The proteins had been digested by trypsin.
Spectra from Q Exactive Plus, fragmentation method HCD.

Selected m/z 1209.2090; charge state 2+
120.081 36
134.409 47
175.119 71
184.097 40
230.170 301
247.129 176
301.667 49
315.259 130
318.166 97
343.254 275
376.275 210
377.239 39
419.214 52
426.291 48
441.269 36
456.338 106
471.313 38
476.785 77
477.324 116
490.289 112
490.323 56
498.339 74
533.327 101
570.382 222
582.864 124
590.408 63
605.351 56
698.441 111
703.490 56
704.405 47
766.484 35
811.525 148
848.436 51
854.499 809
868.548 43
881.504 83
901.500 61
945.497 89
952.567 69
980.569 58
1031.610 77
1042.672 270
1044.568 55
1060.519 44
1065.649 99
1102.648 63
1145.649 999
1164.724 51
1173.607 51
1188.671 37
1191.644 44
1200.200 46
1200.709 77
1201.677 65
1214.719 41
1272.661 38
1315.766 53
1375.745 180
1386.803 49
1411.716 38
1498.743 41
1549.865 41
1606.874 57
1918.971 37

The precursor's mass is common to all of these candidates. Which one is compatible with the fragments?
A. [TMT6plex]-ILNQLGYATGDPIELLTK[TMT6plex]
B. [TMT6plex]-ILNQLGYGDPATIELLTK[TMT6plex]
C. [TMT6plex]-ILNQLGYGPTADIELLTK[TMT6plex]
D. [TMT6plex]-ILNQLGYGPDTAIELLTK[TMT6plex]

Choice A, [TMT6plex]-ILNQLGYATGDPIELLTK[TMT6plex].

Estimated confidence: almost certain
Interpreted peaks: 376.275 -> y1; 477.324 -> y2; 590.408 -> y3; 703.490 -> y4; 1042.672 -> y7; 1214.719 -> y9; 1315.766 -> y10; 1386.803 -> y11; 1549.865 -> y12; 343.254 -> b1; 456.338 -> b2; 570.382 -> b3; 698.441 -> b4; 811.525 -> b5; 868.548 -> b6; 1031.610 -> b7; 1102.648 -> b8; 1375.745 -> b11; 315.259 -> a1; 1200.200 -> parent-18^2; 230.170 -> whole tag; 1200.709 -> parent-18^2 iso1